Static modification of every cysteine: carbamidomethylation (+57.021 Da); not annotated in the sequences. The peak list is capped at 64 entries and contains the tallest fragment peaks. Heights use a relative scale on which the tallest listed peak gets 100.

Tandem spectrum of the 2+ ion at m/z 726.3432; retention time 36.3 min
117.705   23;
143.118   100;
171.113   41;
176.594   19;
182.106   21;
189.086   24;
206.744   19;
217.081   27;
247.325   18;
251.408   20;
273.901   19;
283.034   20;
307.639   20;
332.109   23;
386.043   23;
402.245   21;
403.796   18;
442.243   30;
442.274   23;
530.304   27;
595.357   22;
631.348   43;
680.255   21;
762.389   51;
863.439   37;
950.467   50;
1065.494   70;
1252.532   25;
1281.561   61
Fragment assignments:
402.25: y3
530.30: y4
631.35: y5
762.39: y6
863.44: y7
950.47: y8
1065.49: y9
1281.56: y11
171.11: b2
143.12: a2
189.09: internal ST
217.08: internal SE
332.11: internal SED
First choice: AVSEDSTMTQINR (secure, 99%)
Calculated mass: 1450.6722 Da | Precursor error: -0.2 ppm | Intensity explained: 63% | From protein: Dolichyl-diphosphooligosaccharide--protein glycosyltransferase subunit 2 (RPN2, A0A671Z421) | Protein's organism: Sparus aurata | Measured neutral mass: 1450.672 Da | Cleavage: one end was not made by the enzyme

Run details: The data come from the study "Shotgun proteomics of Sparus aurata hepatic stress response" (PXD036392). Sample from Sparus aurata. Recorded for this sample: material: liver; trial: net handling; time: 45 days. Protein digestion was performed with trypsin. Source instrument: Q Exactive.